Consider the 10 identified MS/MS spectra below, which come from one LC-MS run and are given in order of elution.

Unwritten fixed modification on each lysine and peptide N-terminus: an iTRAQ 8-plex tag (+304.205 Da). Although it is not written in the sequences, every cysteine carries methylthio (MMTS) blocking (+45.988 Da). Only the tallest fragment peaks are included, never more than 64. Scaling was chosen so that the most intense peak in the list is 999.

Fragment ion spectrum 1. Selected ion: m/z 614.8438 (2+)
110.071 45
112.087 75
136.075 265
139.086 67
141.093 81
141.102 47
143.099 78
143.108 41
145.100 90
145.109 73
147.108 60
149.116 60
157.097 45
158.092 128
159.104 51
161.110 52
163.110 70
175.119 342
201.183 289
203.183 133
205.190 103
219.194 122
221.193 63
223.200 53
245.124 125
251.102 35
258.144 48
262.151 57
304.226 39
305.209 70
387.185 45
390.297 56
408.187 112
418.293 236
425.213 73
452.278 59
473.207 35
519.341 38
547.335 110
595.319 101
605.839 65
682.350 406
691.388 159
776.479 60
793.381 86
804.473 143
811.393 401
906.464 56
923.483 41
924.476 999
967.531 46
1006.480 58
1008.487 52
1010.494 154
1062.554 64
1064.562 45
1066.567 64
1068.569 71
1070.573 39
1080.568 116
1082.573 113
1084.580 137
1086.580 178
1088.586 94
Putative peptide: LESGLYSR
Chance of being right: 99%
Runners-up: nothing close
Mods: only the fixed ones
Share of listed intensity explained: 45%
Backbone bonds with an ion: 7 of 7
Residues the ladder does not order: none
Ion assignments: imm. R-NH3 at 112.087; imm. Y at 136.075; y(1)-NH3 at 158.092; y(1) at 175.119; y(2)-NH3 at 245.124; YS internal at 251.102; SGL internal at 258.144; y(2) at 262.151; intact tag at 305.209; ESGL internal at 387.185; a(1) at 390.297; y(3)-NH3 at 408.187; b(1) at 418.293; y(3) at 425.213; a(2) at 519.341; b(2) at 547.335; y(5) at 595.319; p-H2O^2+ at 605.839; y(6) at 682.350; b(4) at 691.388; a(5) at 776.479; y(7)-H2O at 793.381; b(5) at 804.473; y(7) at 811.393; b(6) at 967.531

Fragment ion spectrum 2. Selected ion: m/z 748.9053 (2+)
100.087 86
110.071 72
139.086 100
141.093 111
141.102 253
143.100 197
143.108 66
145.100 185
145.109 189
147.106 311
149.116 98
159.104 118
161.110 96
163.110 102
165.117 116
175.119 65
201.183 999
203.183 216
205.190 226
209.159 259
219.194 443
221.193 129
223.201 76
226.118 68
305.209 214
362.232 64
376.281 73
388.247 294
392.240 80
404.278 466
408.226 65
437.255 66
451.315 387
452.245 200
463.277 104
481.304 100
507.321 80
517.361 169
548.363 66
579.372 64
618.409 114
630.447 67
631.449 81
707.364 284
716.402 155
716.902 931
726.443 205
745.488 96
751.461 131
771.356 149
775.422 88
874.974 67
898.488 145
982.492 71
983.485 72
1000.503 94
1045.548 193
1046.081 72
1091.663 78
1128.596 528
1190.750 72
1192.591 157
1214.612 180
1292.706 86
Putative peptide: M[+15.9949]FGDFQK
Chance of being right: 90%
Runners-up: nothing close
Mods: oxidation on M1
Share of listed intensity explained: 25%
Backbone bonds with an ion: 5 of 6
Residues the ladder does not order: G3-D4
Ion assignments: intact tag at 305.209; y(1) at 451.315; b(1) at 452.245; y(2) at 579.372; b(4)-CH4SO at 707.364; p-CH4SO^2+ at 716.902; y(3) at 726.443; b(4) at 771.356; y(5) at 898.488; b(6)-CH4SO at 982.492; y(6) at 1045.548

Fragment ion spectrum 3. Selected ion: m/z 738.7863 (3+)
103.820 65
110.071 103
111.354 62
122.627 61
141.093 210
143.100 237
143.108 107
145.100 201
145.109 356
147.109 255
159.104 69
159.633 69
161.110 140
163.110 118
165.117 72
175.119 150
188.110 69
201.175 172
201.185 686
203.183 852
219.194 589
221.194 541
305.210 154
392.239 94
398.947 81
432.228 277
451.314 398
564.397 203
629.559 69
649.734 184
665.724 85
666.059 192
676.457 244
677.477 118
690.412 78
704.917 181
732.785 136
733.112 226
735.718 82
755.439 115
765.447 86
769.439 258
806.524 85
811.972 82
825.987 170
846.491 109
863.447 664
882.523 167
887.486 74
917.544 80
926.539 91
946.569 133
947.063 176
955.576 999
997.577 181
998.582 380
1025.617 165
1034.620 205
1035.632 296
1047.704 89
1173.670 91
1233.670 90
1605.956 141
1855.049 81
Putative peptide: SAREDIKEILK
Chance of being right: 95%
Runners-up: nothing close
Mods: only the fixed ones
Share of listed intensity explained: 26%
Backbone bonds with an ion: 6 of 10
Residues the ladder does not order: A2-D5, I6-K7
Ion assignments: intact tag at 305.210; b(1) at 392.239; b(5)^2+ at 432.228; y(1) at 451.314; y(2) at 564.397; y(6)^2+ at 676.457; y(3) at 677.477; b(7)^2+ at 704.917; p-H2O^3+ at 732.785; p-NH3^3+ at 733.112; b(8)^2+ at 769.439; y(4) at 806.524; b(9)^2+ at 825.987; b(5) at 863.447; b(10)^2+ at 882.523

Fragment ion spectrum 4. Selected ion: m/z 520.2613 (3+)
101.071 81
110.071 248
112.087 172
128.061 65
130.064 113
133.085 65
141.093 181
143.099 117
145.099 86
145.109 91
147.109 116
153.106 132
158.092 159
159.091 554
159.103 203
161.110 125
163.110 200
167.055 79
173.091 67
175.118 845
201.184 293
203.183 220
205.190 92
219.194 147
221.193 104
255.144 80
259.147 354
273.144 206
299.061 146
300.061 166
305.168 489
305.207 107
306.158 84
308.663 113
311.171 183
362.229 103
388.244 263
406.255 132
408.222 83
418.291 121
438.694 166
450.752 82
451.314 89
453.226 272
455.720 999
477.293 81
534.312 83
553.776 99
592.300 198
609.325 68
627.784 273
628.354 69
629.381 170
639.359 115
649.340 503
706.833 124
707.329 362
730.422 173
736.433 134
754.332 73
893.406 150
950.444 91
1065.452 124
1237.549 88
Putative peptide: TAGDWDRFMR
Chance of being right: 99%
Runners-up: nothing close
Mods: only the fixed ones
Share of listed intensity explained: 46%
Backbone bonds with an ion: 8 of 9
Residues the ladder does not order: W5-D6
Ion assignments: imm. R-NH3 at 112.087; y(1)-NH3 at 158.092; imm. W at 159.091; y(1) at 175.118; y(4)^2+ at 305.168; y(2) at 306.158; b(1) at 406.255; y(3) at 453.226; y(6)^2+ at 455.720; b(2) at 477.293; b(3) at 534.312; b(7)^2+ at 553.776; y(4)-NH3 at 592.300; y(4) at 609.325; b(4) at 649.340; y(5)-NH3 at 707.329; y(6)-NH3 at 893.406; b(6) at 950.444; y(8)-NH3 at 1065.452

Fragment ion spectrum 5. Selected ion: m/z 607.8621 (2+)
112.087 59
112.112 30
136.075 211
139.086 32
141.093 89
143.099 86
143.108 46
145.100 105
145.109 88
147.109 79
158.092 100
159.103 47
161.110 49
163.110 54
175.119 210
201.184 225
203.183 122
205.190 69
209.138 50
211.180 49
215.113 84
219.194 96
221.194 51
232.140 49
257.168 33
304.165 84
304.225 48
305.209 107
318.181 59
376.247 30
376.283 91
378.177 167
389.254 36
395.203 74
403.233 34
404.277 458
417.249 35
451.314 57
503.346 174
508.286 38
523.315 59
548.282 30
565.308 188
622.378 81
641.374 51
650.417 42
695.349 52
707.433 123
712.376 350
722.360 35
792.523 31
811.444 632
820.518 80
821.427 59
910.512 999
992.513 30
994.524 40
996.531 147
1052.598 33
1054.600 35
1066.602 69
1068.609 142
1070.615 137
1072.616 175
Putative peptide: VVFGLYGR
Chance of being right: 99%
Runners-up: nothing close
Mods: only the fixed ones
Share of listed intensity explained: 49%
Backbone bonds with an ion: 7 of 7
Residues the ladder does not order: none
Ion assignments: imm. R-NH3 at 112.087; imm. Y at 136.075; y(1)-NH3 at 158.092; y(1) at 175.119; y(2)-NH3 at 215.113; y(2) at 232.140; VFG internal at 304.165; intact tag at 305.209; FGL internal at 318.181; a(1) at 376.283; y(3)-NH3 at 378.177; y(3) at 395.203; b(1) at 404.277; VFGL internal at 417.249; b(2) at 503.346; y(4) at 508.286; y(5)-NH3 at 548.282; y(5) at 565.308; b(3) at 650.417; y(6)-NH3 at 695.349; b(4) at 707.433; y(6) at 712.376; a(5) at 792.523; y(7) at 811.444; b(5) at 820.518

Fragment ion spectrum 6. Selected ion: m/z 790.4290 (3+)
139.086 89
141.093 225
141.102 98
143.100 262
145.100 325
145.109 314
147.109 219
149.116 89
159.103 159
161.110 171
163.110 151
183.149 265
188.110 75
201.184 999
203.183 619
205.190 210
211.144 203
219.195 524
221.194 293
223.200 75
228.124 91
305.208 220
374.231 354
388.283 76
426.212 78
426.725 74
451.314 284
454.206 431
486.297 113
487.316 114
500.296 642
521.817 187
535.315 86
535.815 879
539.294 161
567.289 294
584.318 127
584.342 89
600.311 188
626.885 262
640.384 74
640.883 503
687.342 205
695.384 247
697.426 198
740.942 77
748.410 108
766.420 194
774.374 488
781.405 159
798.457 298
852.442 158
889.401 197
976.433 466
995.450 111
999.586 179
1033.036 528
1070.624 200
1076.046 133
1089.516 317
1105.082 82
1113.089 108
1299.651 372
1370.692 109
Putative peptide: CLKAPILSDSSCK
Chance of being right: 99%
Runners-up: nothing close
Mods: only the fixed ones
Share of listed intensity explained: 47%
Backbone bonds with an ion: 12 of 12
Protein: Serine protease 1 (PRSS1, P00760)
Organism: Bos taurus
Residues the ladder does not order: none
Ion assignments: PI-CO internal at 183.149; PI internal at 211.144; intact tag at 305.208; a(1) at 426.212; y(1) at 451.314; b(1) at 454.206; b(3)^2+ at 500.296; b(4)^2+ at 535.815; a(2) at 539.294; b(2) at 567.289; b(5)^2+ at 584.342; y(2) at 600.311; b(6)^2+ at 640.883; y(3) at 687.342; b(7)^2+ at 697.426; b(8)^2+ at 740.942; y(4) at 774.374; b(9)^2+ at 798.457; y(5) at 889.401; y(6) at 976.433; b(3) at 999.586; b(4) at 1070.624; y(7) at 1089.516; y(9) at 1299.651; y(10) at 1370.692

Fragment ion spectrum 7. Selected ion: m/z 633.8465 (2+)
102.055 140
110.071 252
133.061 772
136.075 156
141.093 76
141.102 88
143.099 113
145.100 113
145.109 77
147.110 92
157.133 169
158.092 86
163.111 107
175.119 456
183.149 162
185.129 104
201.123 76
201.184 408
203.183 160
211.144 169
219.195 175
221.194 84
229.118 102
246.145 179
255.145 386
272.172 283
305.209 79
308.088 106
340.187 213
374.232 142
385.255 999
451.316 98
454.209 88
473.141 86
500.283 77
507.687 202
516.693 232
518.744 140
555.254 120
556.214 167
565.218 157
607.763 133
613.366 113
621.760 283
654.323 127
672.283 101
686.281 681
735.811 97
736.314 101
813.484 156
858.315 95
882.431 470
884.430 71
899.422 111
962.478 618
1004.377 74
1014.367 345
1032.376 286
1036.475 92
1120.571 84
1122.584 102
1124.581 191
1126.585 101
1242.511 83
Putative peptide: CTVLDLPR
Chance of being right: 99%
Runners-up: nothing close
Mods: only the fixed ones
Share of listed intensity explained: 27%
Backbone bonds with an ion: 7 of 7
Residues the ladder does not order: none
Ion assignments: y(1)-NH3 at 158.092; y(1) at 175.119; y(2)-NH3 at 255.145; y(2) at 272.172; y(3) at 385.255; b(1) at 454.209; y(4) at 500.283; b(2) at 555.254; y(5) at 613.366; b(3) at 654.323; y(7) at 813.484; b(5) at 882.431

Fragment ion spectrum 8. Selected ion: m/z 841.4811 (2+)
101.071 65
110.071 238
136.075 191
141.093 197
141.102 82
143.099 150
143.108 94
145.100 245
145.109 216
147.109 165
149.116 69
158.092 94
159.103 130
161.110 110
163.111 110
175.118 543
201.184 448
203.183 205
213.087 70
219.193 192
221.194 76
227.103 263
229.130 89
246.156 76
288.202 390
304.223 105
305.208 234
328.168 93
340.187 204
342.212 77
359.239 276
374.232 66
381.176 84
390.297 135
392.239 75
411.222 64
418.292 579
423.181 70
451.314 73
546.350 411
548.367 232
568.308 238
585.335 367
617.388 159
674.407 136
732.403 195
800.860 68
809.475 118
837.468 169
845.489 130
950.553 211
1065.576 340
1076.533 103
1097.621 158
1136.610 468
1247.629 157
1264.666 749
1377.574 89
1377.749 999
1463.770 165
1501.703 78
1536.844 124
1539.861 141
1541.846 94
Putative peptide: LQAGYLFPEIAR
Chance of being right: 99%
Runners-up: nothing close
Mods: only the fixed ones
Share of listed intensity explained: 52%
Backbone bonds with an ion: 10 of 11
Residues the ladder does not order: P8-E9
Ion assignments: imm. Q at 101.071; imm. Y at 136.075; y(1)-NH3 at 158.092; y(1) at 175.118; PE internal at 227.103; y(2)-NH3 at 229.130; y(2) at 246.156; PEI internal at 340.187; y(3)-NH3 at 342.212; y(3) at 359.239; a(1) at 390.297; PEIA internal at 411.222; b(1) at 418.292; b(2) at 546.350; y(5)-NH3 at 568.308; y(5) at 585.335; b(3) at 617.388; b(4) at 674.407; y(6) at 732.403; a(5) at 809.475; b(5) at 837.468; y(7) at 845.489; b(6) at 950.553; y(9) at 1065.576; b(7) at 1097.621; y(10) at 1136.610; y(11)-NH3 at 1247.629; y(11) at 1264.666

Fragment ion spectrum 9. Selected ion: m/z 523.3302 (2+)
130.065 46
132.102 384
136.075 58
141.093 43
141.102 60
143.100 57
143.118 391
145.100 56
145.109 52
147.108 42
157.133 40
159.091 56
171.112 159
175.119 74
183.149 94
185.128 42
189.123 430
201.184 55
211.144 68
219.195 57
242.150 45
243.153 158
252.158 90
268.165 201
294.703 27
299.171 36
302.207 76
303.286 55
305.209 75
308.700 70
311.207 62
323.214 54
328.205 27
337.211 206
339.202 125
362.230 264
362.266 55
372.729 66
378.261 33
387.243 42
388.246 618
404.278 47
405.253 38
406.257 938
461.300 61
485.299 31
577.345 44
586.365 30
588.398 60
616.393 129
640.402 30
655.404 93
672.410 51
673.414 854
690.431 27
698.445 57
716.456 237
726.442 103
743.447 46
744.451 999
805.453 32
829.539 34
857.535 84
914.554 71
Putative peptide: TPLGALGL
Chance of being right: 99%
Runners-up: nothing close
Mods: only the fixed ones
Share of listed intensity explained: 63%
Backbone bonds with an ion: 6 of 7
Protein: Chlorophyll a-b binding protein, chloroplastic (LOC123189406, W5AY52)
Organism: Triticum aestivum
Residues the ladder does not order: P2-L3
Ion assignments: y(1) at 132.102; AL-CO internal at 157.133; y(2)-H2O at 171.112; PL-CO internal at 183.149; AL internal at 185.128; y(2) at 189.123; PL internal at 211.144; LGA internal at 242.150; PLG internal at 268.165; GALG internal at 299.171; y(3) at 302.207; intact tag at 305.209; PLGA internal at 339.202; a(1) at 378.261; b(1) at 406.257; b(2)-H2O at 485.299; a(3) at 588.398; b(3) at 616.393; y(7) at 640.402; b(4)-H2O at 655.404; b(4) at 673.414; a(5) at 716.456; b(5)-H2O at 726.442; b(5) at 744.451; a(6) at 829.539; b(6) at 857.535; b(7) at 914.554

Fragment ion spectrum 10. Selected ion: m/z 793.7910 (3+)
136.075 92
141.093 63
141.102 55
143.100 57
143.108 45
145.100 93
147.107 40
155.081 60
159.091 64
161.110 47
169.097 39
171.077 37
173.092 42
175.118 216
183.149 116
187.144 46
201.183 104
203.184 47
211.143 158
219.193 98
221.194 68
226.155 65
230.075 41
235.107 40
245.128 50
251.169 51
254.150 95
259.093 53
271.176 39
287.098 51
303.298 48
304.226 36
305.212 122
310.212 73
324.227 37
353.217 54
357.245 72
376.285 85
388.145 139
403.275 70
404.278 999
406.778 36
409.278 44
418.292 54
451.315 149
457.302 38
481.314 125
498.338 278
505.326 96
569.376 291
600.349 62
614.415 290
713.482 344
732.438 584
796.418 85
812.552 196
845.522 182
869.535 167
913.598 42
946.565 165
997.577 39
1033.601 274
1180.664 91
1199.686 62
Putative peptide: VPIVVTGNDFSTLYAPLIR
Chance of being right: 99%
Runners-up: nothing close
Mods: only the fixed ones
Share of listed intensity explained: 70%
Backbone bonds with an ion: 13 of 18
Residues the ladder does not order: P2-I3, G7-D9, P16-I18
Ion assignments: imm. Y at 136.075; AP-CO internal at 141.102; AP internal at 169.097; y(1) at 175.118; PI-CO internal at 183.149; PI internal at 211.143; ND internal at 230.075; FS internal at 235.107; y(2)-NH3 at 271.176; GND internal at 287.098; intact tag at 305.212; PIV internal at 310.212; PLI internal at 324.227; a(1) at 376.285; TGND internal at 388.145; b(1) at 404.278; PIVV internal at 409.278; y(4)-NH3 at 481.314; y(4) at 498.338; y(5) at 569.376; b(3) at 614.415; b(4) at 713.482; y(6) at 732.438; b(5) at 812.552; y(7) at 845.522; b(6) at 913.598; y(8) at 946.565; y(9) at 1033.601; y(10) at 1180.664; b(9) at 1199.686

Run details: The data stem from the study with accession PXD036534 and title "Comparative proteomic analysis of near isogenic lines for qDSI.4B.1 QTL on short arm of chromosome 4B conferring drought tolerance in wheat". The sample was taken from Triticum aestivum. Flag leaf protein extracted in SDS buffer, chloroform/methanol precipitated, trypsin digested, reduced/alkylated (TCEP/MMTS), iTRAQ 8-plex labelled and pooled; high-pH C18 fractionation into 12 fractions; nanoLC C18 on Q Exactive HF, data-dependent MS/MS. The sample: strain: near-isogenic line pair qDSI.4B.1-8; material: flag leaf; time: 7 days after anthesis; fraction: 8. The enzyme used for digestion was trypsin. Acquisition instrument: Q Exactive HF.